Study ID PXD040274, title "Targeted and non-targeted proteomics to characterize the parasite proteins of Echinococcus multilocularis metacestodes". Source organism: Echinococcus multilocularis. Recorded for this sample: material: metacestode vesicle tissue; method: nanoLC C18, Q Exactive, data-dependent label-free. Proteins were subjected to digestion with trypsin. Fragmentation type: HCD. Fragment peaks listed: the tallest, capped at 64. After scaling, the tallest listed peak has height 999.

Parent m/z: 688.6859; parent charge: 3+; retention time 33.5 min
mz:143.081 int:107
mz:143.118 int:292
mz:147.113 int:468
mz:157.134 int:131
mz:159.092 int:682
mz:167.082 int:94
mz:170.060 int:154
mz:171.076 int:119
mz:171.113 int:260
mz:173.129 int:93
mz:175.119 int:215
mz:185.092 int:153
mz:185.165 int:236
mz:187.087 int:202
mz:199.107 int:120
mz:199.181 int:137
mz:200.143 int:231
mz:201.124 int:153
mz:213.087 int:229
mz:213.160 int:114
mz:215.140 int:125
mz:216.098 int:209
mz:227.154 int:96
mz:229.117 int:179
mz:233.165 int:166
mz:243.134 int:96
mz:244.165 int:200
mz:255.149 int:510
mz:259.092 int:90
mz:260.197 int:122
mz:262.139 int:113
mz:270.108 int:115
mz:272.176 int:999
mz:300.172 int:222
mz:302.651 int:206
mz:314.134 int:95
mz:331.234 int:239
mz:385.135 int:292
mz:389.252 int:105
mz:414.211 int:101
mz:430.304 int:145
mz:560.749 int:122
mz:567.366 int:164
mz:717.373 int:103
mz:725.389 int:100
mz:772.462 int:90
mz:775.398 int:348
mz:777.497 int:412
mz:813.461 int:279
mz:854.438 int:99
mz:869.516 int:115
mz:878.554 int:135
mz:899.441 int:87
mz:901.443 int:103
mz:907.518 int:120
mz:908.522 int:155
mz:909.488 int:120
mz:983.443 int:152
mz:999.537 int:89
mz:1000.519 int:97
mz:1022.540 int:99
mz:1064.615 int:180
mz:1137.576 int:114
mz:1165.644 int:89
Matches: {"WINTPDGDTGETPLHVALK": "secure"}
Mods: none
Precursor error: +1.7 ppm
Share of listed intensity explained: 41%
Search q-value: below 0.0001
Protein match: phospholipase A2 (EmuJ_000492900, A0A068Y3F5)
Residues: 171-189
Species: Echinococcus multilocularis
Order not shown by the fragments: W1-I2, P5-D8, G10-E11, P13-L14
Fragment ions: 147.113 [y1]; 159.092 [imm(W)]; 260.197 [y2]; 270.108 [int(PDG)]; 272.176 [a2]; 300.172 [b2]; 314.134 [int(TPD)]; 331.234 [y3]; 385.135 [int(PDGD)]; 389.252 [y7 2+]; 414.211 [b3]; 430.304 [y4]; 567.366 [y5]; 775.398 [y15 2+]; 777.497 [y7]; 878.554 [y8]; 1064.615 [y10]; 1165.644 [y11]